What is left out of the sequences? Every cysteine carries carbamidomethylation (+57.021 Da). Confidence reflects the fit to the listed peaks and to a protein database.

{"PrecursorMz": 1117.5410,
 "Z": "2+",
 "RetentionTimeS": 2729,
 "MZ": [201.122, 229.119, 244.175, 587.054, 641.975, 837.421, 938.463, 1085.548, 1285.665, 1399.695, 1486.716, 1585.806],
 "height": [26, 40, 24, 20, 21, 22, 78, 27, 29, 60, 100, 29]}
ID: VEEQYVSNSLFTGGFNSVTR - 0.90
Modified residues: none | Elemental formula: C98H148N26O34 | Calculated monoisotopic mass: 2233.0651 Da | Intensity explained: 86% | Order not shown by the fragments: V1-E2, E3-Y5, S9-L10, G13-R20
Peak identities: a2 = 201.122; b2 = 229.119; y8 = 837.421; y9 = 938.463; y10 = 1085.548; y12 = 1285.665; y13 = 1399.695; y14 = 1486.716; y15 = 1585.806

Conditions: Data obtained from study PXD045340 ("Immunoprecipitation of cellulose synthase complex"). Taxon: Arabidopsis thaliana. Conditions of this sample: material: seedlings; genotype: expressing LTi6b-GFP; treatment: control bait LTi6b-GFP; time: 10 days old; extract: GFP-Trap immunoprecipitation, on-bead trypsin digest. The protease here was trypsin. Fragment spectra were generated by HCD and measured on Q Exactive.